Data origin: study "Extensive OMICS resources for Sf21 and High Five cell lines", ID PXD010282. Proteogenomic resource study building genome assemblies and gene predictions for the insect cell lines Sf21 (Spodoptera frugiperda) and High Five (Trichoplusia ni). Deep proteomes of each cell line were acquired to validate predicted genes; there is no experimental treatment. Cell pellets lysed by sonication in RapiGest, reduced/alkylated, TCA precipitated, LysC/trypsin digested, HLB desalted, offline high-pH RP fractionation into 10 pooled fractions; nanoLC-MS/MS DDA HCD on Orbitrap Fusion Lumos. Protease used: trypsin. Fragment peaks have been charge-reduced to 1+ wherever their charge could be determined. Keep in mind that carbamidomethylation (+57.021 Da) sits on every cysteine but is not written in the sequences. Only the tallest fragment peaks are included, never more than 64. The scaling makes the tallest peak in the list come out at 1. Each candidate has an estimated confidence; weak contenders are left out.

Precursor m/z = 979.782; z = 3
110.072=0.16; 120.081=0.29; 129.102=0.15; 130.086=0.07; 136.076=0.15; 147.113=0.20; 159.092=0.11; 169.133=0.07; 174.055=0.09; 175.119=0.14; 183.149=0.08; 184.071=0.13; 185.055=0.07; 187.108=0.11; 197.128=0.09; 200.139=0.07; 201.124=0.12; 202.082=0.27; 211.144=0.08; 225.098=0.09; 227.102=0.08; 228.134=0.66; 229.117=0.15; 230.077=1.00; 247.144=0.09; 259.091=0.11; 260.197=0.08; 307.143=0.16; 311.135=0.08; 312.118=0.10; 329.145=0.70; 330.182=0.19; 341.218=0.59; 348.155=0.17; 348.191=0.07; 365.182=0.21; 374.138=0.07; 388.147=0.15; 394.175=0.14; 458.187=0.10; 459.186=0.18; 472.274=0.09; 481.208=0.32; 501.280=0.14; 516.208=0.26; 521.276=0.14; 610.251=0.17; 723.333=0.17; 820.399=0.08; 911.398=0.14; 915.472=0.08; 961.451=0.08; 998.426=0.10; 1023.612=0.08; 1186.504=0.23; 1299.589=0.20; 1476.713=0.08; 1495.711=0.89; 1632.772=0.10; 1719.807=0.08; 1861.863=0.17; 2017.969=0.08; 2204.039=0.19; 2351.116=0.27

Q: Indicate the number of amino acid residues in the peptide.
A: A total of 26 residues.

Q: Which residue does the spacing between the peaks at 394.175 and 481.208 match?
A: Between the peaks lies a gap of 87.033, matching serine (S), for which the residue mass is 87.032.

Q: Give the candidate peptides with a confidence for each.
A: NDVEEFWNALSHPVLSTSGMLESSCK (confidence 0.99)

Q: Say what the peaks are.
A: 147.113 (y1+) | 307.143 (y2+) | 394.175 (y3+) | 481.208 (y4+) | 610.251 (y5+) | 723.333 (y6+) | 911.398 (y8+) | 998.426 (y9+) | 1186.504 (y11+) | 1299.589 (y12+) | 1495.711 (y14+) | 1632.772 (y15+) | 1719.807 (y16+) | 2017.969 (y19+) | 2204.039 (y20+) | 2351.116 (y21+) | 230.077 (b2+) | 329.145 (b3+) | 458.187 (b4+) | 129.102 (y1-H2O+) | 130.086 (y1-NH3+) | 311.135 (b3-H2O+) | 312.118 (b3-NH3+) | 961.451 (b17-H2O++) | 202.082 (a2+) | 169.133 (internal-PV-CO) | 197.128 (internal-PV) | 201.124 (internal-LS) | 225.098 (internal-SH) | 229.117 (internal-VE) | 259.091 (internal-EE) | 110.072 (immonium H) | 120.081 (immonium F) | 159.092 (immonium W)

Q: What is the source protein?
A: SFRICE_002659 (SFRICE_002659, A0A2H1W5M2, Spodoptera frugiperda), residues 630 to 655; it is shared, with other genes numbering 1.

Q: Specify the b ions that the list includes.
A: b2, b3 and b4.

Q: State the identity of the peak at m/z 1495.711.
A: What appears at m/z 1495.711 is y14+, namely the last 14 residues (PVLSTSGMLESSCK), charge 1+.

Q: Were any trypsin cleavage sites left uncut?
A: Missed sites: 0.